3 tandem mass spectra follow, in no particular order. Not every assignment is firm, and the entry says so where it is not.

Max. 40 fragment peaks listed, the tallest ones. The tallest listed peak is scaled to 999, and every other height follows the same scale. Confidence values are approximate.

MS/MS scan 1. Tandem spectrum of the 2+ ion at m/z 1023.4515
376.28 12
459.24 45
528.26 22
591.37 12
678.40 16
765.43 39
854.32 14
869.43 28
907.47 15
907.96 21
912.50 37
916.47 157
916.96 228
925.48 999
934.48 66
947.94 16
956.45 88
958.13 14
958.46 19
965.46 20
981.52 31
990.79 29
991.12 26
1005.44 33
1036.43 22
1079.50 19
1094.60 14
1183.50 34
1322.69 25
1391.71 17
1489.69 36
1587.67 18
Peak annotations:
ion	m/z
y1	376.28
b2	459.24
b3-H3PO4	528.26
y3	591.37
y4	678.40
y5	765.43
b5	854.32
b6-H3PO4	869.43
y6	912.50
y7-H3PO4	981.52
b7-H3PO4	1036.43
y7	1079.50
y8-H3PO4	1094.60
b8-H3PO4	1183.50
y10-H3PO4	1322.69
y11-H3PO4	1489.69
y11	1587.67
Candidate peptides:
#1 (+229.16)-NDS(+79.97)NNLS(+79.97)FSSSQK(+229.16) (confidence 0.99)

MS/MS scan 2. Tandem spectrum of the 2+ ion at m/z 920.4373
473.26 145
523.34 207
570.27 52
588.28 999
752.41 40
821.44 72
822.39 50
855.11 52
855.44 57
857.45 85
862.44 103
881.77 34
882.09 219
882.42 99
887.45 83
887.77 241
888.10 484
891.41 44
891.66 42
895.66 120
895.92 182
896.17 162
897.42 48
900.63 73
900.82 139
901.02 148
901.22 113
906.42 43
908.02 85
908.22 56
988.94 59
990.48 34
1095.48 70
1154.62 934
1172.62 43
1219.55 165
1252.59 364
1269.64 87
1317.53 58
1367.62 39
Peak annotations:
ion	m/z
b2	473.26
y2	523.34
b3-H2O	570.27
b3	588.28
y4	752.41
y5-H3PO4	821.44
b5	822.39
b7-H3PO4	990.48
y8-H3PO4	1154.62
b9-H3PO4	1219.55
y8	1252.59
y9-H3PO4	1269.64
b9	1317.53
y9	1367.62
Candidate peptides:
#1 (+229.16)-QDDPHVS(+79.97)NDFK(+229.16) (confidence 0.99)

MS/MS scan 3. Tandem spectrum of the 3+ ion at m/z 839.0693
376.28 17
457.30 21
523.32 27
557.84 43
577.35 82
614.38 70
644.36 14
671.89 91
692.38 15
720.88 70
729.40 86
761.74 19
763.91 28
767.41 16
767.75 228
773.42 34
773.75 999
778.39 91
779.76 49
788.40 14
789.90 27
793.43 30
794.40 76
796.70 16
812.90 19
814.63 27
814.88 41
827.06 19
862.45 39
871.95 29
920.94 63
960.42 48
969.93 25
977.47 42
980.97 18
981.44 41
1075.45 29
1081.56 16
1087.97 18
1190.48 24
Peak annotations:
ion	m/z
y1	376.28
b2	457.30
b6++	523.32
b7-H3PO4++	557.84
y3	577.35
b8-H3PO4++	614.38
b9-H3PO4++	671.89
y4	692.38
b9++	720.88
b10-H3PO4++	729.40
b10++	778.39
y5	793.43
b11-H3PO4++	812.90
y6-H3PO4	862.45
b13-H3PO4++	920.94
y6	960.42
b13++	969.93
y7-H3PO4	977.47
y14-H3PO4++	980.97
y7	1075.45
y8	1190.48
Candidate peptides:
#1 (+229.16)-NISSGK(+229.16)S(+79.97)IDDS(+79.97)TDNSK(+229.16) (confidence 0.80)
#2 (+229.16)-NISS(+79.97)GK(+229.16)SIDDS(+79.97)TDNSK(+229.16) (confidence 0.10)
#3 (+229.16)-NIS(+79.97)SGK(+229.16)SIDDS(+79.97)TDNSK(+229.16) (confidence 0.10)
Positional isomers that this scan does not fully resolve.

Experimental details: The specimen is from Plasmodium falciparum 3D7. The sample: strain: 3D7 DiCre PP7-HA:loxP; material: schizonts (saponin-lysed parasite pellet); medium: RPMI 1640 with Albumax II in human erythrocytes; extract: SMOAC phosphopeptide enrichment, basic reversed-phase fractionation; tmt channels: vehicle (DMSO) vs rapamycin-induced PP7 disruption, 5 each; fraction: fraction 4. Proteolysis: trypsin. Acquisition: CID on Orbitrap Eclipse.